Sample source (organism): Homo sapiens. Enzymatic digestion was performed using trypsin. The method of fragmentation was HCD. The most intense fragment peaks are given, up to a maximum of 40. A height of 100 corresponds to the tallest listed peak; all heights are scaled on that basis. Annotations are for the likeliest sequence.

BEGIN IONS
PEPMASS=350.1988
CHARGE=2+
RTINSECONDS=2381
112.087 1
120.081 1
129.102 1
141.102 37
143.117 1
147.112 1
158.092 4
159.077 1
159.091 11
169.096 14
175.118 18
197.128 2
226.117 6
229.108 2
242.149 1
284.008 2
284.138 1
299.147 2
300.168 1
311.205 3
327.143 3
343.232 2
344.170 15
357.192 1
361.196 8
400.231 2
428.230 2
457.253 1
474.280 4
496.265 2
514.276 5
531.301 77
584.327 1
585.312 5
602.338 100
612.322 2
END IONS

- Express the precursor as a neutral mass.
  (m/z − 1.00728) × 2 = 698.383 Da.

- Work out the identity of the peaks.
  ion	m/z
immonium R-NH3	112.087
a2+	141.102
y1-NH3+	158.092
immonium W	159.091
b2+	169.096
y1+	175.118
b3+	226.117
int(AGL)	242.149
int(LW)	300.168
y2-NH3+	344.170
int(GLW)	357.192
y2+	361.196
int(AGLW)	428.230
y3-NH3+	457.253
y3+	474.280
y4-NH3+	514.276
y4+	531.301
y5-NH3+	585.312
y5+	602.338

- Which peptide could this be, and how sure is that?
  PAGLWR (0.99)